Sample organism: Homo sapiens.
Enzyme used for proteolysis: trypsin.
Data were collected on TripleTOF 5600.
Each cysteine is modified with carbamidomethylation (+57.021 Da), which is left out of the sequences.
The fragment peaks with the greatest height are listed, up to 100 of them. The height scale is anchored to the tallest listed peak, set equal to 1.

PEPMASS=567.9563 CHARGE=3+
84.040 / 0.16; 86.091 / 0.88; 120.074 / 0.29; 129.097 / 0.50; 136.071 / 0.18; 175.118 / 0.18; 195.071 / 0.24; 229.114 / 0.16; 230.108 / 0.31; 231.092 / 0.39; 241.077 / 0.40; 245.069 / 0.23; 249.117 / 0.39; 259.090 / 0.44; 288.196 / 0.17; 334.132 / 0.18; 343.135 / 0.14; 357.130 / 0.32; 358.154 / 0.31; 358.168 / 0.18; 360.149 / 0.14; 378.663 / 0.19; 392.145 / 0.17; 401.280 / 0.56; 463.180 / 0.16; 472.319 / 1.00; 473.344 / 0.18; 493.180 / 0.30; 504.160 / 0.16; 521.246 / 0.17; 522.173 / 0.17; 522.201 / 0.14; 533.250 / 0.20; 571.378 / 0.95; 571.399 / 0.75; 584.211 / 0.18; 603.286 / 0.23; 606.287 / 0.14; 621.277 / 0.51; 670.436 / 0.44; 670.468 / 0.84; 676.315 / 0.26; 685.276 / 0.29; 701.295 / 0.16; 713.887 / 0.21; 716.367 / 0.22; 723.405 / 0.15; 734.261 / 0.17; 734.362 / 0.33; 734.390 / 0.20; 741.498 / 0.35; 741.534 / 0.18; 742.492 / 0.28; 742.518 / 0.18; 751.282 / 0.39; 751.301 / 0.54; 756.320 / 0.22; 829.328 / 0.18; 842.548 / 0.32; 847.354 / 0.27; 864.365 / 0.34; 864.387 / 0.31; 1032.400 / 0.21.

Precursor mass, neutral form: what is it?
From (m/z − 1.00728) × 3 we get 1700.847 Da.

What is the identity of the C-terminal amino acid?
R = arginine.

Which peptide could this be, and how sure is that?
EEPGSDSGTTAVVALIR
How sure: 99%
Close rivals: none

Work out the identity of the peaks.
175.12 [y(1)], 231.09 [a(2)], 241.08 [b(2)-H2O], 259.09 [b(2)], 288.20 [y(2)], 401.28 [y(3)], 472.32 [y(4)], 571.40 [y(5)], 670.47 [y(6)], 713.89 [y(15)-NH3++], 741.50 [y(7)], 842.55 [y(8)], 1032.40 [b(11)]

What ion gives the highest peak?
The ion at m/z 472.319 is y(4), corresponding to the last 4 residues (ALIR), charge 1+.

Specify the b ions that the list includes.
b2 and b11.

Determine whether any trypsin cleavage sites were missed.
It has none.

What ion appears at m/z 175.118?
For m/z 175.118, the assignment is y(1): the last residue (R), charge 1+.